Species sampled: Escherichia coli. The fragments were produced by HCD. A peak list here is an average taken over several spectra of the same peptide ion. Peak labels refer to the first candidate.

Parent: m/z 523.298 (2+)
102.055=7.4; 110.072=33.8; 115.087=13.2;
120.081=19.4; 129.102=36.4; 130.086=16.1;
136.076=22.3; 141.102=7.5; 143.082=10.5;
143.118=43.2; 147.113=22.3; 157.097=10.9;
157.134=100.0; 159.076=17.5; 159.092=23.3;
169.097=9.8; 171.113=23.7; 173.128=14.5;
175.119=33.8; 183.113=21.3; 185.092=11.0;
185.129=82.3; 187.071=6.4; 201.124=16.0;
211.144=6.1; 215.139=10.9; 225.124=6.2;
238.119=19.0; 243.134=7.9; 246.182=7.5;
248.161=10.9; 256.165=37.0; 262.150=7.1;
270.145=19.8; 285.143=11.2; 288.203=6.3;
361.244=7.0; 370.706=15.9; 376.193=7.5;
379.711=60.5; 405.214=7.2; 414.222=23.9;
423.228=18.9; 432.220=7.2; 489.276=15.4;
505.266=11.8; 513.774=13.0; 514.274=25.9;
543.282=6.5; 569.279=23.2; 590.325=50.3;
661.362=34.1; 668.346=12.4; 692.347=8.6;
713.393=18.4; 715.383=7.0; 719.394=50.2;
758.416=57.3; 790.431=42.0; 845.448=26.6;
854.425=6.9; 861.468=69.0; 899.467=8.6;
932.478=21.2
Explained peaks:
ion	m/z
imm(E)	102.055
y1-H2O	129.102
y1-NH3	130.086
y1	147.113
a2	157.134
b2	185.129
y2	248.161
b3	256.165
y3	361.244
y7	719.394
y8	790.431
y9	861.468
Interpretation: ALAAGATEITK [confident, 99%]
Mods: none | Elemental formula: C45H80N12O16 | Calculated mass: 1044.5815 Da | Explained intensity: 34% | Order not fixed by the main ion series: A1-L2, G5-E8